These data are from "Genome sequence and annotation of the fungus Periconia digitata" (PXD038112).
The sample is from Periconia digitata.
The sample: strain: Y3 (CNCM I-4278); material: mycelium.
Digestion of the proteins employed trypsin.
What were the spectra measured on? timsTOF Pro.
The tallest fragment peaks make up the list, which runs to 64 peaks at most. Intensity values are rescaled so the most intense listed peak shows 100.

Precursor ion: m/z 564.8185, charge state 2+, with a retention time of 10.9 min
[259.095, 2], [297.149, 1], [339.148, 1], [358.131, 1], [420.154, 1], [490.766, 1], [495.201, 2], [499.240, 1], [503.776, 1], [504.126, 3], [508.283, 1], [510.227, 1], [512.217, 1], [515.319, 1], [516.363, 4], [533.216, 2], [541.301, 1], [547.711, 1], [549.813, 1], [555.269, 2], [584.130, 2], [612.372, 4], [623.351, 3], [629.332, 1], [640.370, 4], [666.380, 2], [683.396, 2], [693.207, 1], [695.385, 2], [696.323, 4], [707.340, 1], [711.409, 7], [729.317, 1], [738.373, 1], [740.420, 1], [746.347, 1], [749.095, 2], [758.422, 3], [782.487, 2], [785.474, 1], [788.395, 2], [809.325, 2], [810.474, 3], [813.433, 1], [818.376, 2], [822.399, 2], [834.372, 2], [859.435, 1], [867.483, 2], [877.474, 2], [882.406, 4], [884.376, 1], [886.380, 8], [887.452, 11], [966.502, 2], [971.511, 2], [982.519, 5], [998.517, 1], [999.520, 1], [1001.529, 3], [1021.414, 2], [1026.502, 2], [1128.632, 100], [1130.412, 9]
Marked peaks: 859.435 y9, 541.301 b5, 640.370 b6 +V, 711.409 b7 +A, 810.474 b8 +V, 867.483 b9 +G, 982.519 b10 +D, 623.351 b6-NH3, 612.372 a6
Potential peptides:
  RISPSVAVGDK	strong, 90%
Modifications: none
Calculated monoisotopic mass: 1127.6299 Da
Error: -6.6 ppm
Matched intensity: 13%
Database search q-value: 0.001
Protein match: 20 kDa chaperonin, chloroplastic (PDIGIT_LOCUS1107, A0A9W4XGW3)
Protein positions: 61-71
Organism: Periconia digitata